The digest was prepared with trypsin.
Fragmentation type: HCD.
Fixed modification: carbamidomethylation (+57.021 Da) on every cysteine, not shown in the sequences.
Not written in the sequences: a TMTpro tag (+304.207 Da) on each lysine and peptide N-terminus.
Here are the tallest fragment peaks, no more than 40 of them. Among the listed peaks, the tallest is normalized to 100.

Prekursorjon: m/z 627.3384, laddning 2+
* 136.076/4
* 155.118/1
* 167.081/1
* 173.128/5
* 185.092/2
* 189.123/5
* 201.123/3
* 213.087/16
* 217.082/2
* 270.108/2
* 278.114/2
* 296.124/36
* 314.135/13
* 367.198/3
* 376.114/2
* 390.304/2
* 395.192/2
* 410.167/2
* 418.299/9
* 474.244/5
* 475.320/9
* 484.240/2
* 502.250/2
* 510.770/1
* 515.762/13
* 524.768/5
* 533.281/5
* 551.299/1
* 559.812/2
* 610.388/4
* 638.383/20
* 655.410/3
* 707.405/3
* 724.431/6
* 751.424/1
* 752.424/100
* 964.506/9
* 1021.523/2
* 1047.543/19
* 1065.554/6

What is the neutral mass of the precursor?
1252.662 Da, the result of (m/z minus 1.00728) times 2.

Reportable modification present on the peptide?
No, nothing to report.

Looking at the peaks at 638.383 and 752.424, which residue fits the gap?
Gap 114.041: asparagine (N), residue mass 114.043.

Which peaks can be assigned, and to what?
y2 +VA (189.123); y5 +PDT (502.250); b1 +I (418.299); b2 +G (475.320); b3 +Y (638.383); b4 +N (752.424); b6 +PD (964.506); b7 +T (1065.554); y5-H2O (484.240); b7-H2O (1047.543); a1 (390.304); a3 (610.388); a4 (724.431); int TV-CO (173.128); int PD-CO (185.092); int TV (201.123); int PD (213.087); int DT (217.082); int YN (278.114); int PDT-H2O (296.124); int PDT (314.135); imm Y (136.076)

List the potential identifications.
IGYNPDTVA (almost certain)

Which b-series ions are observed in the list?
b1, b2, b3, b4, b6 and b7.

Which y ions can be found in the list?
y2 and y5.

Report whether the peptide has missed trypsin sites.
No missed cleavages.

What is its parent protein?
Elongation factor 1-alpha 1 (Eef1a1, P10126), residues 181 to 189.